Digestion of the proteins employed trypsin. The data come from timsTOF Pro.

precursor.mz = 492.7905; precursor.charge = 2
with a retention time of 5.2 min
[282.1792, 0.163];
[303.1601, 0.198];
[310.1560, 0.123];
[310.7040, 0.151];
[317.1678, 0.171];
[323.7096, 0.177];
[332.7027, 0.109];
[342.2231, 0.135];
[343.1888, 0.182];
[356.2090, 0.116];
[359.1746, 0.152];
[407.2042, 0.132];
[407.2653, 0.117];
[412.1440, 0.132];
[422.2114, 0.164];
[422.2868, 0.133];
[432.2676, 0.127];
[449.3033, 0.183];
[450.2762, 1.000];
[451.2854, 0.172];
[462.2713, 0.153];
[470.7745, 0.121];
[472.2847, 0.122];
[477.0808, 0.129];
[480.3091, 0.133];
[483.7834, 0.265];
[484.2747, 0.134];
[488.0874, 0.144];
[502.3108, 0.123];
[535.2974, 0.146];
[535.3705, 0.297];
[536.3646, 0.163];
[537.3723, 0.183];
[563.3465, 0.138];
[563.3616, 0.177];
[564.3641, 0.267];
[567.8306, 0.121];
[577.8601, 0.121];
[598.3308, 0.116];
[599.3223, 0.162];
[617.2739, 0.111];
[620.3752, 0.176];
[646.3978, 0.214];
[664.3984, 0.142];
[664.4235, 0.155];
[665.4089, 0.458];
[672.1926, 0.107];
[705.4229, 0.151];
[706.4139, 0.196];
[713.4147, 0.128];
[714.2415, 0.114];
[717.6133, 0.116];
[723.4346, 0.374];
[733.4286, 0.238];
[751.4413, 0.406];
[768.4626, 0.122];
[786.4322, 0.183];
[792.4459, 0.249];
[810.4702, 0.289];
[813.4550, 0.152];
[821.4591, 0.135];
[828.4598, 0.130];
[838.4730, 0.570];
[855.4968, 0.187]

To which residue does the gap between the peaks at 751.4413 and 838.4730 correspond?
Gap 87.0317: serine (S), residue mass 87.0320.

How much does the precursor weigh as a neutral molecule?
Result 983.566 Da; calc: (m/z − 1.00728) × 2.

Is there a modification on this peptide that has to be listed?
None to report.

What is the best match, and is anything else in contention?
RPPVLTSSK
Assignment confidence: 98%

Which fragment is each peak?
535.2974  y5+
450.2762  b4+
563.3616  b5+ +L
751.4413  b7+ +TS
838.4730  b8+ +S
303.1601  y3-H2O+
713.4147  y7-H2O+
810.4702  y8-H2O+
432.2676  b4-H2O+
646.3978  b6-H2O+
733.4286  b7-H2O+
422.2868  a4+
535.3705  a5+
483.7834  precursor-H2O++
484.2747  precursor-NH3++
407.2653  int(PPVL)

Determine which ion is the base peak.
m/z 450.2762 corresponds to b4+, i.e. the first 4 residues (RPPV), charge 1+.

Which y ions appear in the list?
y5.

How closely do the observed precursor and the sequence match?
The computed m/z is 492.7955; the error is therefore -10.1 ppm.